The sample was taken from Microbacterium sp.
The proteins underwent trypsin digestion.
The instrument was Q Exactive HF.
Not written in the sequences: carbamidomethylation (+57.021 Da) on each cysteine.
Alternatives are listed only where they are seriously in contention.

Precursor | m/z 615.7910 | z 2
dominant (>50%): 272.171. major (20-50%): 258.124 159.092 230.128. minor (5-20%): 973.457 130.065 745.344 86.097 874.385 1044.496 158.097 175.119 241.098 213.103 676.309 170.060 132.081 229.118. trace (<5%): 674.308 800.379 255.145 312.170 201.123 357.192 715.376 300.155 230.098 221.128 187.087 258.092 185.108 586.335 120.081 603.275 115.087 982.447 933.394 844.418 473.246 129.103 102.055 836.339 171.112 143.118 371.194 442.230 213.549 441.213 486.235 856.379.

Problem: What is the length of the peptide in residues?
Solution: 11 amino acid residues.

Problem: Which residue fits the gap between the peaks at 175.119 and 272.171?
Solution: Measured gap 97.052 versus residue mass 97.053: a match to proline (P).

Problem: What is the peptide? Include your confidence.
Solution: WAVEAAESDPR
Est. probability: 0.99
Could also be: none

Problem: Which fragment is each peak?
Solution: y(2) (272.171), b(2) (258.124), imm. W (159.092), a(2) (230.128), y(9) (973.457), y(7) (745.344), y(8) (874.385), y(10) (1044.496), y(1) (175.119), internal VE (229.118), y(6) (674.308), y(2)-NH3 (255.145), internal VE-CO (201.123), b(3) (357.192), internal AVE (300.155), y(5) (603.275), imm. E (102.055), internal AV (171.112), internal AV-CO (143.118), internal AVEA (371.194), b(4) (486.235), y(8)-H2O (856.379)

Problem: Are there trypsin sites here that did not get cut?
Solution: None were missed.

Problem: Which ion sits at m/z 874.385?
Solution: The peak at m/z 874.385 is the ion y(8), which here means the last 8 residues (EAAESDPR), charge 1+.